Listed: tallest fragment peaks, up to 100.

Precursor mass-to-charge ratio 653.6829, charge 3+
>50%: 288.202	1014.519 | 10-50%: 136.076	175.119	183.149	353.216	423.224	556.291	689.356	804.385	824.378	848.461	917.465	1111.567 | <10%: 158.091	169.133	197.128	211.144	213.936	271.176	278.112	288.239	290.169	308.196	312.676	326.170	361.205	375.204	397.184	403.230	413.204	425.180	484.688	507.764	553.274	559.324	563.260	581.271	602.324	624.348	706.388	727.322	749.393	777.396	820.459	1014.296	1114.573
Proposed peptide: VKGGYFPVPPIDSAQDIR
Confidence: firm
Other candidates: none in contention
Modifications: none | Explained intensity: 76% | Backbone bonds with an ion: 10 of 17 | Observed mass: 1958.027 Da
Fragment assignments:
Imm-Y: 136.076
y1-NH3: 158.091
internal-PV-CO: 169.133
y1: 175.119
internal-PV: 197.128
b2-NH3: 211.144
y2-NH3: 271.176
internal-GGY: 278.112
y2: 288.202
internal-PPI: 308.196
internal-PID: 326.170
b7 2+: 375.204
y3: 403.230
internal-PIDS: 413.204
internal-PPID: 423.224
internal-GGYF: 425.180
y9 2+: 507.764
y10 2+: 556.291
y5: 602.324
y6: 689.356
b7: 749.393
y7: 804.385
b8: 848.461
y8: 917.465
y9: 1014.519
y10: 1111.567

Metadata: Origin (species): Hyphomicrobium sp. MC8b. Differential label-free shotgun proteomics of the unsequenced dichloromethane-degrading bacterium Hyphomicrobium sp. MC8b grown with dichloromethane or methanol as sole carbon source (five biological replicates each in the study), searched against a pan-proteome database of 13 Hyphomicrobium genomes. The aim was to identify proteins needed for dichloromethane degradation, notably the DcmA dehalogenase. The digest was prepared with trypsin. Note that the instrument was Q Exactive HF.